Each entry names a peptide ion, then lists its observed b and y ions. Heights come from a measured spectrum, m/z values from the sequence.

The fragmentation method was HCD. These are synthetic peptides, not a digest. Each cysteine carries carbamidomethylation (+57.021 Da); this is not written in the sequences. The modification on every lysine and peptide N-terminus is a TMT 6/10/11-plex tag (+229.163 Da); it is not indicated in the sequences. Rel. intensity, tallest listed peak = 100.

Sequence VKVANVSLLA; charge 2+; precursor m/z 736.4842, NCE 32
203.139 7 y2
329.239 2 b1
485.826 14 b5++
535.360 28 b6++
578.876 99 b7++
635.418 100 b8++
686.497 1 b2
691.960 47 b9++
970.645 2 b5
1069.713 2 b6
1156.745 2 b7
1269.829 1 b8

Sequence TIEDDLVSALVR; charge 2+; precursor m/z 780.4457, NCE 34
175.119 58 y1
274.187 6 y2
331.218 46 b1
387.271 4 y3
444.302 20 b2
458.309 6 y4
545.341 14 y5
573.345 23 b3
644.409 9 y6
688.371 50 b4
757.493 89 y7
803.398 100 b5
872.520 62 y8
916.482 48 b6
987.547 26 y9
1015.551 28 b7
1102.583 13 b8
1116.589 36 y10
1173.620 23 b9
1229.674 43 y11
1286.704 20 b10
1385.773 11 b11

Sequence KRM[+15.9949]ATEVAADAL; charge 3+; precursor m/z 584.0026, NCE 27
132.102 71 y1
203.139 59 y2
318.166 12 y3
596.350 6 b6++
645.884 18 b7++
681.402 24 b8++
716.921 24 b9++
774.434 100 b10++
809.953 47 b11++

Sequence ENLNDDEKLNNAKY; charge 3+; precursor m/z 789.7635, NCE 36
359.213 100 b1
473.256 69 b2
539.339 47 y2
586.340 28 b3
610.376 33 y3
654.906 31 y7++
700.383 22 b4
708.872 36 b8++
719.427 81 y8++
724.419 31 y4
765.414 14 b9++
776.940 44 y9++
815.410 61 b5
822.436 22 b10++
834.454 8 y10++
838.462 36 y5
879.457 19 b11++
891.475 11 y11++
914.976 11 b12++
930.437 67 b6
948.017 8 y12++
951.546 25 y6
1005.039 11 y13++
1059.479 17 b7

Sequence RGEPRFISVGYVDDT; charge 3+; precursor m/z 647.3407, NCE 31
120.066 22 y1
235.092 19 y2
286.671 7 b3++
350.119 4 y3
386.271 3 b1
413.248 2 b5++
449.188 2 y4
486.782 2 b6++
543.325 2 b7++
572.335 14 b3
586.841 5 b8++
636.375 9 b9++
664.885 64 b10++
746.417 100 b11++
795.951 32 b12++
853.465 46 b13++
910.978 28 b14++

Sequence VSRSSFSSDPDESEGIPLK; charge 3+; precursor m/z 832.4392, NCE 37
286.690 1 b3++
293.710 11 y3++
329.239 2 b1
376.276 29 y1
447.256 1 b6++
489.360 10 y2
490.772 1 b7++
534.288 2 b8++
586.413 89 y3
591.801 100 b9++
640.328 2 b10++
697.841 18 b11++
699.497 3 y4
756.518 6 y5
762.362 7 b12++
805.878 4 b13++
870.400 6 b14++
885.561 1 y6
898.910 13 b15++
955.452 2 b16++
972.593 2 y7
1101.635 2 y8
1182.595 9 b9
1313.715 3 y10